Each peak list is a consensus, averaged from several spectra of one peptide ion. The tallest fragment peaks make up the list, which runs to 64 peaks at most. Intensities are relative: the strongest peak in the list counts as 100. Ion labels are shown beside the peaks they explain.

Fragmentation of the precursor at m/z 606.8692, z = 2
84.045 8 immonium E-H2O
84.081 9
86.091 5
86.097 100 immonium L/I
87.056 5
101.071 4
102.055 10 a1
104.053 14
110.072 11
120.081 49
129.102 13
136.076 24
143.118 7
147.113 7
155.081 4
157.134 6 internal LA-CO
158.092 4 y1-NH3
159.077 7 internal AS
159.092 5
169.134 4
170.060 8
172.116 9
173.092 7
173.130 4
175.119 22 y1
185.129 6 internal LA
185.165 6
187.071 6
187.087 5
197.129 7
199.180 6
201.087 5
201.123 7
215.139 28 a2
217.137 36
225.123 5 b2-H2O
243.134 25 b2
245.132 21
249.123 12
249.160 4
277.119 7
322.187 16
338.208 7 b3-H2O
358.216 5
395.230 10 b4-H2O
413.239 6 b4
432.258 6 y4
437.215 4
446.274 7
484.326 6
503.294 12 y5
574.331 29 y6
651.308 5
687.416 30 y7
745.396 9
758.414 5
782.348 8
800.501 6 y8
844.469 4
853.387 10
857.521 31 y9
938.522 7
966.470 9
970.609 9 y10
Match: ELIGLLAASGIR 99%
Elemental formula: C54H97N15O16; Matched intensity: 48%; Stretches of unproven order: E1-L2, S9-I11

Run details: This one is from Escherichia coli. Fragmentation: HCD.